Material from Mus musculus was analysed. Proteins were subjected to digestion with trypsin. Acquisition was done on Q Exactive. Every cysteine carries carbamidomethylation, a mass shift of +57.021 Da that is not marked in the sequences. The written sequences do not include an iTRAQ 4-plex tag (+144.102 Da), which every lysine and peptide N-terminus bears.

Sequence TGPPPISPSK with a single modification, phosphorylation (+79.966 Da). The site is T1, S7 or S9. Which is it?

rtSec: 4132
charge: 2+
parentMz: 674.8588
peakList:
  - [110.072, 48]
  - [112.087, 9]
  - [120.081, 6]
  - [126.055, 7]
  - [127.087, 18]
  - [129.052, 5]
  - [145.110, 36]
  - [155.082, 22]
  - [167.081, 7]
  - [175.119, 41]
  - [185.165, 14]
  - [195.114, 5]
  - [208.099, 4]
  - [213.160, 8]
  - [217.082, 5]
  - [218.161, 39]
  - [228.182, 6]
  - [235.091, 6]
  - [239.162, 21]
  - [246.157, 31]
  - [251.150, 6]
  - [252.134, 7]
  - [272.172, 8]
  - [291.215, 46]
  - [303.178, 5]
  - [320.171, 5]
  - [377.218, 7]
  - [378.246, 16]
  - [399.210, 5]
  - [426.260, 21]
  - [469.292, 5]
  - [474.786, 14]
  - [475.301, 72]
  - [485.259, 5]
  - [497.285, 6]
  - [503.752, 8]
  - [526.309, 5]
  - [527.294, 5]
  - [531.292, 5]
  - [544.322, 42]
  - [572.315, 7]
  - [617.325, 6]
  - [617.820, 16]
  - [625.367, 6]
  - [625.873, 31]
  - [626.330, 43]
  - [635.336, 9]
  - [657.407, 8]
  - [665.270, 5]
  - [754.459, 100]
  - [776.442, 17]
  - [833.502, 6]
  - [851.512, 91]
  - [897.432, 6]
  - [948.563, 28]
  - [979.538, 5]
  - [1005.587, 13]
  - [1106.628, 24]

The site is S7: TGPPPIS[+79.9663]PSK. Take y_2 at 378.246 and y_3 at 475.301: this evidence fits S7 and not S9. There is a fit between b_1 at 246.157, b_2 at 303.178 and b_4 at 497.285 and S7, and none between b_1 at 246.157, b_2 at 303.178 and b_4 at 497.285 and T1.

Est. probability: 99%
Peak annotations: y_6-H3PO4 754.459, y_7-H3PO4 851.512, y_3 475.301, y_1 291.215, y_4-H3PO4 544.322, a_1 218.161, intact tag 145.110, parent-H3PO4(2+) 625.873, b_1 246.157, y_8-H3PO4 948.563, internal GP 155.082, y_7-H3PO4(2+) 426.260, internal GP-CO 127.087, b_7-H3PO4 776.442, y_2 378.246, y_8-H3PO4(2+) 474.786, y_9-H3PO4 1005.587, y_5-H3PO4 657.407, internal GPP 252.134, b_4 497.285, a_4 469.292, b_2 303.178, internal PP 195.114